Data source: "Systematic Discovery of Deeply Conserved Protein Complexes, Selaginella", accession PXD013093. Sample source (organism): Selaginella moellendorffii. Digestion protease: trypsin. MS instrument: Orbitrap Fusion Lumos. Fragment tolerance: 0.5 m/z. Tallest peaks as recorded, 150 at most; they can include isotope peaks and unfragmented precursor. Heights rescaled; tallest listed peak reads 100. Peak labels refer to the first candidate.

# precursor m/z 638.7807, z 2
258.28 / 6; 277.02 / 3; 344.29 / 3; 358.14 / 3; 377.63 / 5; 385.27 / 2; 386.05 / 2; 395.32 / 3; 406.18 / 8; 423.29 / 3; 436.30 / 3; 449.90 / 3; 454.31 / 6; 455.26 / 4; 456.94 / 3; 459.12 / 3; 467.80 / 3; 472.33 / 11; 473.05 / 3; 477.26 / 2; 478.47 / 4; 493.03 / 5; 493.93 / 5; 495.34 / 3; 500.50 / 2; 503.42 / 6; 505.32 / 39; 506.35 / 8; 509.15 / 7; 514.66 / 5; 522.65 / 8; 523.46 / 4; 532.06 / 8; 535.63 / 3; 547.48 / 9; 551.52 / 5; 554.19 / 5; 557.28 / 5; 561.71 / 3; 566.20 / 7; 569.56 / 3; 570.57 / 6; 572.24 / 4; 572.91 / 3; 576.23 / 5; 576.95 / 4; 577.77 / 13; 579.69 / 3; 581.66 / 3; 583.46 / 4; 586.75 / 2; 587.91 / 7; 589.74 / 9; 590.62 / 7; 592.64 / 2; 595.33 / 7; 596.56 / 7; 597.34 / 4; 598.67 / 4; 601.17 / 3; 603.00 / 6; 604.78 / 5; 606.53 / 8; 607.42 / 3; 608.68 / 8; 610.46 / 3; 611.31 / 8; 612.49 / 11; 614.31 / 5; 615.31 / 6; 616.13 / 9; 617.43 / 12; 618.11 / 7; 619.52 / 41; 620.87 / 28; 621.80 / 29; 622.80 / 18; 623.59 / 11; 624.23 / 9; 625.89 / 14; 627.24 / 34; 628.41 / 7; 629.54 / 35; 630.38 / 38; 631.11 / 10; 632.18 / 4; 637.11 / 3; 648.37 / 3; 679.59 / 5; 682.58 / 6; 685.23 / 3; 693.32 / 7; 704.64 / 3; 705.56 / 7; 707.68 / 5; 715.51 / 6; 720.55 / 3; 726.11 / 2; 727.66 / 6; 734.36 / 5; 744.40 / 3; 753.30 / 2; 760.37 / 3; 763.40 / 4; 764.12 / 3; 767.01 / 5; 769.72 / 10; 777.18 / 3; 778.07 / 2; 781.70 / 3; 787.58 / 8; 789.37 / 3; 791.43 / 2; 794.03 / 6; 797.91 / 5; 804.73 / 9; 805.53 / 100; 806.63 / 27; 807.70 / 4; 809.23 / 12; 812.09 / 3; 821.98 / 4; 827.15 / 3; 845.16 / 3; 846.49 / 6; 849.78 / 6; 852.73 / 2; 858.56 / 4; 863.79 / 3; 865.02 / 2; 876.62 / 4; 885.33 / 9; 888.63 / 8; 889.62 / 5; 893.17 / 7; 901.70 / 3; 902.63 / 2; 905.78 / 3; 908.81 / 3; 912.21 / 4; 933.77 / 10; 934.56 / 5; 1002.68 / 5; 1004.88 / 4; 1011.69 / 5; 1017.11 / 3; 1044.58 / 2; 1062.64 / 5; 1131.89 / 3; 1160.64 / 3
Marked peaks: b_3 (344.29), b_4-H2O (454.31), b_4 (472.33), y_10++ (589.74), precursor-H2O++ (629.54), y_7 (805.53), y_7 isotope (806.63), y_8 (933.77), y_9 (1062.64)
Best hit: VDEQPEDESTK
ID confidence: 85%
Also possible: n/a
Calculated monoisotopic mass: 1275.5467 Da | Error: +0.2 ppm | Cleavages seen: 4 of 10 | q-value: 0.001 | Observed mass: 1275.547 Da